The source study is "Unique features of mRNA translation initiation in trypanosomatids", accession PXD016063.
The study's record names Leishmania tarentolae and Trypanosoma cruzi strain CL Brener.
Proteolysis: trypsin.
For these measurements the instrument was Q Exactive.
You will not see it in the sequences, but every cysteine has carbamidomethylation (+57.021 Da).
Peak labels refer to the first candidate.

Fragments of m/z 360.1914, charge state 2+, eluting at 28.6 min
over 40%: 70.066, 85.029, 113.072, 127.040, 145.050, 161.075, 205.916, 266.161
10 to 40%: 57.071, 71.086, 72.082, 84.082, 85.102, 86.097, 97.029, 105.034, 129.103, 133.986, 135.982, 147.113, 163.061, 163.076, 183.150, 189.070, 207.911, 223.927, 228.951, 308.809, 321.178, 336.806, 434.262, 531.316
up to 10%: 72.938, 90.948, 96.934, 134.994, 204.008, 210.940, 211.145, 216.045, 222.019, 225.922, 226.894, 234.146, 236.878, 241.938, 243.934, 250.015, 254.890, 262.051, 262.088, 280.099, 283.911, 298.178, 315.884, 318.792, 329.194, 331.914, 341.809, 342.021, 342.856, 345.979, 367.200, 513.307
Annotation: 147.113: y1 +K | 234.146: y2 +S | 321.178: y3 +S | 434.262: y4 +I | 531.316: y5 +P | 266.161: y5(2+) | 189.070: b2 +GM | 129.103: y1-H2O | 513.307: y5-H2O | 161.075: a2 | 298.178: internal PIS | 70.066: imm. P | 84.082: imm. K-NH3 | 86.097: imm. L/I
First choice: GMPISSK
Posterior probability: 0.98
Chemical formula: C30H54N8O10S; Theoretical neutral mass: 718.3684 Da; Mass error: -0.2 ppm; Cleavages seen: 5 of 6; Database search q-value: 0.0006; Stretches of unproven order: G1-M2